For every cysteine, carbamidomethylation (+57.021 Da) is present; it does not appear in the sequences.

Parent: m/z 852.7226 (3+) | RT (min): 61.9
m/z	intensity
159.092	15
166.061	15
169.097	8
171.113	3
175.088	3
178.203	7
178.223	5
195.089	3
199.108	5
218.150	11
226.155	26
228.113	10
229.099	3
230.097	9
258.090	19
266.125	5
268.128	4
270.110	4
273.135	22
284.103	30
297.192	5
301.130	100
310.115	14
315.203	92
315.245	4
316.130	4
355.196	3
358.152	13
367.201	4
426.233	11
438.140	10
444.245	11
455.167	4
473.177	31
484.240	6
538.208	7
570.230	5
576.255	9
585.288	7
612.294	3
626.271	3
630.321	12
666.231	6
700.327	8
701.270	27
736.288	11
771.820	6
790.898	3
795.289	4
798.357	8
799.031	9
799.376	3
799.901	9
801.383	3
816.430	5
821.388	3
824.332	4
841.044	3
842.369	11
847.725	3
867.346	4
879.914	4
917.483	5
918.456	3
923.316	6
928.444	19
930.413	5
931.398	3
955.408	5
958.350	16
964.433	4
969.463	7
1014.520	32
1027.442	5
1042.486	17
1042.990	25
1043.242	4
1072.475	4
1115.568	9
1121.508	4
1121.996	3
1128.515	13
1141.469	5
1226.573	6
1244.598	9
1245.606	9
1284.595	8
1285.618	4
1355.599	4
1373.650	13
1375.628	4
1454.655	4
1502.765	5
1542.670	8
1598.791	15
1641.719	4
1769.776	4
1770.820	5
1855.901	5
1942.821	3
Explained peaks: y2 +AK = 218.150, y3 +P = 315.203, y4 +E = 444.245, y5 +W = 630.321, y7 +SV = 816.430, y8 +T = 917.483, y9 +P = 1014.520, y10 +T = 1115.568, y11 +E = 1244.598, y12 +E = 1373.650, y14 +PK = 1598.791, y14++ = 799.901, y15++ +C = 879.914, y16 +P = 1855.901, y16++ = 928.444, y18++ +PM = 1042.486, y20++ +GD = 1128.515, b2 +YH = 301.130, b3 +G = 358.152, b4 +D = 473.177, b5 +P = 570.230, b6 +M = 701.270, b8 +PC = 958.350, b13++ = 771.820, y3-H2O = 297.192, y4-H2O = 426.233, y14-H2O++ = 790.898, b4-H2O = 455.167, b17-NH3++ = 955.408, a2 = 273.135, internal PA = 169.097, internal TP-CO = 171.113, internal HG = 195.089, internal TP = 199.108, internal PK = 226.155, internal PM = 229.099, internal PC-CO = 230.097, internal PC = 258.090, internal GDP = 270.110, internal HGD = 310.115, internal WE = 316.130, internal PKE = 355.196, internal PKEE = 484.240, internal PKEET = 585.288, internal PTSVWE = 700.327, imm. W = 159.092, y18++ 13C = 1042.990, y11 13C = 1245.606
Candidate sequences:
- YHGDPMPCPKEETPTSVWEPAK: very high
Precursor neutral mass: 2555.146 Da; Residues the ladder does not order: Y1-H2, P9-K10, S16-V17, A21-K22

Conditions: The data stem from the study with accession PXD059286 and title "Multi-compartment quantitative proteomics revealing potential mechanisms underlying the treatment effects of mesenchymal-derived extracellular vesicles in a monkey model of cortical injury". The sample analysed here came from Macaca mulatta. Sample details: material: depleted plasma; health: cortical injury of primary motor cortex; time: 14 days after injury (before second infusion). The digestion used trypsin. Note that the data were acquired on Orbitrap Fusion Lumos with HCD fragmentation.